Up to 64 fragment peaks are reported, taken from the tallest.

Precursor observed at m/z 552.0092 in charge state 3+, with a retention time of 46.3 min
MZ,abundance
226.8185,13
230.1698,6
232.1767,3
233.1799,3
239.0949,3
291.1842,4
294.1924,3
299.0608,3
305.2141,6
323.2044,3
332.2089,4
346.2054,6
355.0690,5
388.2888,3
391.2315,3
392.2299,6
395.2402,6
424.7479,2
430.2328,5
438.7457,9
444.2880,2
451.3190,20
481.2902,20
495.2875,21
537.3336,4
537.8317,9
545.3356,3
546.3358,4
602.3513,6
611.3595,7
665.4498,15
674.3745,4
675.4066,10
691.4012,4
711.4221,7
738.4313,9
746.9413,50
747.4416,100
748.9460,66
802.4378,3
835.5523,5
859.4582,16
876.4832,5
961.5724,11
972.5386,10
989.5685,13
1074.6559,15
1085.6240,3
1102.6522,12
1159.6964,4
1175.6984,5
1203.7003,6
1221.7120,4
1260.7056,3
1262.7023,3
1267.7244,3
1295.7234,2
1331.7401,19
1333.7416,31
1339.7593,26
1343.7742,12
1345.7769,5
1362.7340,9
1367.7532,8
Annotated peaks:
451.3190	y1
665.4498	y3
835.5523	y5
691.4012	b3
346.2054	b3++
876.4832	b5
438.7457	b5++
989.5685	b6
495.2875	b6++
1102.6522	b7
1203.7003	b8
602.3513	b8++
537.8317	y7-H2O++
1175.6984	y8-H2O
545.3356	b2-NH3
674.3745	b3-NH3
802.4378	b4-NH3
859.4582	b5-NH3
430.2328	b5-NH3++
972.5386	b6-NH3
1085.6240	b7-NH3
961.5724	a6
1074.6559	a7
546.3358	p-NH3+++
305.2141	tag ion
Candidate: [TMTpro]-RTEQGLITK[TMTpro] - 99%
Bonds covered: 6 of 8
Organism: Bdellovibrio bacteriovorus
Observed mass: 1653.006 Da
Order not fixed by the main ion series: R1-E3

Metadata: Sample organism: Bdellovibrio bacteriovorus HD100. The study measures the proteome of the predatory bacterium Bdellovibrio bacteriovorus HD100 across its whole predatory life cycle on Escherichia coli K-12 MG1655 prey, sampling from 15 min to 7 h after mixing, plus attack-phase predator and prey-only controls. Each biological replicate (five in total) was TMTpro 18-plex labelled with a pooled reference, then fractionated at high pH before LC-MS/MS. Protein cleavage by trypsin. For these measurements the instrument was Orbitrap Fusion Lumos.